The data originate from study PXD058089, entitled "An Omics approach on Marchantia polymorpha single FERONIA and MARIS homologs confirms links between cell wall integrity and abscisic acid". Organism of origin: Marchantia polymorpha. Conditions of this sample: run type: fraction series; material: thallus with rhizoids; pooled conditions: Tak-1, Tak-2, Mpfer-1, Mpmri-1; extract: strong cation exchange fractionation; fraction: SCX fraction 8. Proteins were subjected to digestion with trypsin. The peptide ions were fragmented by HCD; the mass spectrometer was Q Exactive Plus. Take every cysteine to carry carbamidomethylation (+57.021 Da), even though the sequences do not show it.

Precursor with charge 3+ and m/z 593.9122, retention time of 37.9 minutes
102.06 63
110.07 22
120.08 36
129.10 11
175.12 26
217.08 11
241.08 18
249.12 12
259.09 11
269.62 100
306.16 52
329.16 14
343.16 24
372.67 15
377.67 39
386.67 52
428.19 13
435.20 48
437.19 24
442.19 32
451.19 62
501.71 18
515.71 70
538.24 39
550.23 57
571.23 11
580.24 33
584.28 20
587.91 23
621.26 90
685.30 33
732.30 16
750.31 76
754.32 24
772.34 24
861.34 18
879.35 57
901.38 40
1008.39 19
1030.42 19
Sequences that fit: {"HREDFSEEEADEMR": "99%"}
Mods: none | Formula: C71H106N22O30S | Calculated mass: 1778.7166 Da | Error: -1.0 ppm | Backbone bonds with an ion: 10 of 13 | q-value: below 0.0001 | Observed mass: 1778.715 Da | Order not fixed by the main ion series: H1-D4
Labelled peaks: 175.12 (y1+); 306.16 (y2+); 435.20 (y3+); 550.23 (y4+); 621.26 (y5+); 750.31 (y6+); 879.35 (y7+); 1008.39 (y8+); 538.24 (b4+); 269.62 (b4++); 685.30 (b5+); 343.16 (b5++); 772.34 (b6+); 386.67 (b6++); 901.38 (b7+); 451.19 (b7++); 1030.42 (b8+); 515.71 (b8++); 580.24 (b9++); 732.30 (y6-H2O+); 861.34 (y7-H2O+); 754.32 (b6-H2O+); 377.67 (b6-H2O++); 442.19 (b7-H2O++); 571.23 (b9-H2O++); 587.91 (precursor-H2O+++); 217.08 (internal-SE); 241.08 (internal-EE-H2O); 259.09 (internal-EE); 102.06 (Imm-E); 110.07 (Imm-H); 120.08 (Imm-F)